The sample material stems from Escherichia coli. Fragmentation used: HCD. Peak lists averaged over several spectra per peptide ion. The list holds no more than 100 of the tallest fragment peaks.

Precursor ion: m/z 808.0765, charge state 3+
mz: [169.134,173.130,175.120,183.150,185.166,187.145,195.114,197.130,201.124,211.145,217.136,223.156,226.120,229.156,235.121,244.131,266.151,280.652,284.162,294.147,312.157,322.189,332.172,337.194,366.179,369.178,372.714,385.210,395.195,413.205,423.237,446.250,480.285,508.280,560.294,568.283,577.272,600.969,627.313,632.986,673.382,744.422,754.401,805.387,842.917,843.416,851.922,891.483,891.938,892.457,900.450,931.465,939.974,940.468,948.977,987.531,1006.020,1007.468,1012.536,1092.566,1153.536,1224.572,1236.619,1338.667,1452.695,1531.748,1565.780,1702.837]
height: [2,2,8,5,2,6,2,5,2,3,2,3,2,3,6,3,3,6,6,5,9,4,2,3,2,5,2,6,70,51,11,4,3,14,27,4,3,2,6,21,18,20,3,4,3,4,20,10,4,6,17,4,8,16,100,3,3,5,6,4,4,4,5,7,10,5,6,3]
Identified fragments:
948.977 → y17^2
395.195 → b4-H2O
413.205 → b4
560.294 → y4
851.922 → y15^2
744.422 → y6
673.382 → y5
900.450 → y16^2
940.468 → y17-NH3^2
508.280 → b5-H2O
423.237 → y3
891.483 → y7
1452.695 → y13
312.157 → b3
939.974 → y17-H2O^2
175.120 → y1
235.121 → int(PH)
1565.780 → y14
284.162 → a3
280.652 → y4^2
385.210 → a4
1531.748 → b15
1236.619 → y11
183.150 → int(LP-CO)
294.147 → b3-H2O
1092.566 → y9
322.189 → y2
843.416 → y15-NH3^2
446.250 → y7^2
891.938 → y16-NH3^2
211.145 → int(LP)
842.917 → y15-H2O^2
1702.837 → y15
337.194 → y5^2
372.714 → y6^2
332.172 → int(PPH)
366.179 → int(HLD)
201.124 → int(SI)
195.114 → int(PP)
173.130 → int(SI-CO)
Leading candidate: Q(-17.03)SITLPPHLDTGSSNFALHTFR
Assignment confidence: secure, 99%
Mods: cyclisation to pyroglutamate on Q1
Calculated mass: 2421.2077 Da
Matched intensity: 80%
Backbone bonds with an ion: 16 of 21
From protein: Membrane protein insertase YidC (yidC, P25714)
Location: 198-219